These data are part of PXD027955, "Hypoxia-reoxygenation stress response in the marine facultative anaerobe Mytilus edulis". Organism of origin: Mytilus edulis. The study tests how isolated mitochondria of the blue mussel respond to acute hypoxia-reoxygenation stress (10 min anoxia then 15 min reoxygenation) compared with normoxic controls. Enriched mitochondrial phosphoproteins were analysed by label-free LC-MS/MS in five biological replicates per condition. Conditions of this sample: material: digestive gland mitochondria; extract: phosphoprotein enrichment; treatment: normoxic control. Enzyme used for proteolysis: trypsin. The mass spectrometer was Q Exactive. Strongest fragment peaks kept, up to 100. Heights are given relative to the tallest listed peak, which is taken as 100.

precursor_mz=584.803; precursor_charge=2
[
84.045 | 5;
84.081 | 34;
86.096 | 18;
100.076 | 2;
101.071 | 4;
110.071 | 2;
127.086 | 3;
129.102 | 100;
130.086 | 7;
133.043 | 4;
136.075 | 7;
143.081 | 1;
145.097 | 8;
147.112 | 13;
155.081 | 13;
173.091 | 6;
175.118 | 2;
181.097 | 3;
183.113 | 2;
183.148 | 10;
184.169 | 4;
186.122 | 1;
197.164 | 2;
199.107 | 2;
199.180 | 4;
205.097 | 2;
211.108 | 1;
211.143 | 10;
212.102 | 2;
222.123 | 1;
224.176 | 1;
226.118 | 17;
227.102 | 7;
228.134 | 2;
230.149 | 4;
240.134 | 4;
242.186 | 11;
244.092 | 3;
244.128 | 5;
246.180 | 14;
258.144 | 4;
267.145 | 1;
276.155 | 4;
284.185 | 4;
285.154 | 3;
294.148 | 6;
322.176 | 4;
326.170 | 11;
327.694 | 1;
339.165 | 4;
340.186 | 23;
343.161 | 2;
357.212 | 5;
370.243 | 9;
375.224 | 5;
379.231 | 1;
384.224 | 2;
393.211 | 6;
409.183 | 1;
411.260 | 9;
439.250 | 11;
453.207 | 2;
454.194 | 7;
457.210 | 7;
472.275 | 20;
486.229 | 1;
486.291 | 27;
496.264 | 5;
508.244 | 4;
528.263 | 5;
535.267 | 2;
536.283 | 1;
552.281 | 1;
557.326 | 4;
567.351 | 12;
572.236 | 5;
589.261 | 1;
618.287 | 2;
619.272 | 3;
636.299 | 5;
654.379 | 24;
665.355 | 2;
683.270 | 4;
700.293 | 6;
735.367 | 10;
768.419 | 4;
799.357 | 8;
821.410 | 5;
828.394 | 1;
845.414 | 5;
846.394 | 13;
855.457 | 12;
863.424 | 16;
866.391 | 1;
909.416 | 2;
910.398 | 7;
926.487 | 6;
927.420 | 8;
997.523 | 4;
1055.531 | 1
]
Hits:
1. LKQVQDYM(+15.99)K (confident)
Modifications: oxidation on M8; Molecular formula: C51H85N13O16S; Backbone bonds with an ion: 8 of 8; Taxon: Mytilus edulis; Precursor neutral mass: 1167.591 Da; Order not fixed by the main ion series: none
Ion assignments:
y1 +K 147.112
y2 +M(+15.99) 294.148
y3 +Y 457.210
y4 +D 572.236
y5 +Q 700.293
y6 +V 799.357
y7 +Q 927.420
y8^2 +K 528.263
b2 +LK 242.186
b3 +Q 370.243
y1-18 129.102
y1-17 130.086
y2-64 230.149
y3-64 393.211
y5-64 636.299
y5-17 683.270
y6-64 735.367
y7-64 863.424
y7-18 909.416
y7-17 910.398
y8-64^2 496.264
b2-18 224.176
imm Q-17 84.045
imm K-17 84.081
imm L/I 86.096
imm Q 101.071
imm Y 136.075
Looks chimeric with: ATAASNPAPIEK/2 at m/z 585.31, with b2 173.091, b3 244.128, y2 276.155, y4 486.291, y5 557.326, y6 654.379, y7 768.419, y8 855.457, y9 926.487, y10 997.523